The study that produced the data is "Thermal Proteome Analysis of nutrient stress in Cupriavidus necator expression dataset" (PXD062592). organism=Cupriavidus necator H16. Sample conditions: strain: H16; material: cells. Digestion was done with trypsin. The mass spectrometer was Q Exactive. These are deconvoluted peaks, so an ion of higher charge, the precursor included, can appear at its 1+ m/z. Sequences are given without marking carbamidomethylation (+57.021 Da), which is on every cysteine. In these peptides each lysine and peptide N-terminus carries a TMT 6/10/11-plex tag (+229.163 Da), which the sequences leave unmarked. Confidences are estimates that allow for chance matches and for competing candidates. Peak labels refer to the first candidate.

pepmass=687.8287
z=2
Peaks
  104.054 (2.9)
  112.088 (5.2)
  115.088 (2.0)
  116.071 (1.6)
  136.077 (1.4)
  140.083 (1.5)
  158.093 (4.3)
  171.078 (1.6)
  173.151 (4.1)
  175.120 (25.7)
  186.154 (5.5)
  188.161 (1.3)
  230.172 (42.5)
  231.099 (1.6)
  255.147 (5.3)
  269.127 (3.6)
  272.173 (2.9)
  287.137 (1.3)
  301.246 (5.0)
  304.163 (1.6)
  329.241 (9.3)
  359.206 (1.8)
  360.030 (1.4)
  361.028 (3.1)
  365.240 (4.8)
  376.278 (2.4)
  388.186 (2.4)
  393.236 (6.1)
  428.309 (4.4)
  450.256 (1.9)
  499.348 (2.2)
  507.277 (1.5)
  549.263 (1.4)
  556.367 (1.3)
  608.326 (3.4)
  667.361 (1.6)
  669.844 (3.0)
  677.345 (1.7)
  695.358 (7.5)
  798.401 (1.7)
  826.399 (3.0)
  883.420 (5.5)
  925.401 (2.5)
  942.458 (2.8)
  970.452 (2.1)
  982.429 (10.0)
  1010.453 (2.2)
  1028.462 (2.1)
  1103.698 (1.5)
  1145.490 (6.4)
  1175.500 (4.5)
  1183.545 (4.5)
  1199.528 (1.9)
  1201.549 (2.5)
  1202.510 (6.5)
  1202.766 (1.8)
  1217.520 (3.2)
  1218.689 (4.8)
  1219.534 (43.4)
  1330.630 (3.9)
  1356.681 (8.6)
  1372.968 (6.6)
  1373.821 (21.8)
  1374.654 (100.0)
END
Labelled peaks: 1374.65 precursor | 230.17 tag ion | 175.12 y1 | 982.43 y10 | 695.36 b5 | 393.24 b1 | 883.42 b7 | 112.09 R-NH3 immonium | 365.24 a1 | 158.09 y1-NH3 | 608.33 b4 | 826.40 b6 | 104.05 M immonium | 942.46 a8 | 925.40 y9 | 388.19 y3-NH3 | 970.45 b8 | 450.26 b2 | 677.35 b5-H2O | 798.40 a6 | 304.16 y2 | 667.36 a5 | 507.28 b3 | 549.26 y5 | 136.08 Y immonium | 287.14 y2-NH3
Sequences that fit:
* YGGTSMGSTER (prob. 0.99)
Modified residues: only the fixed ones | Formula: C53[13C]4H92N15[15N]O21S | Monoisotopic mass: 1373.6448 Da | Error: -1.4 ppm | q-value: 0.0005 | Protein's organism: Cupriavidus necator | Order not shown by the fragments: none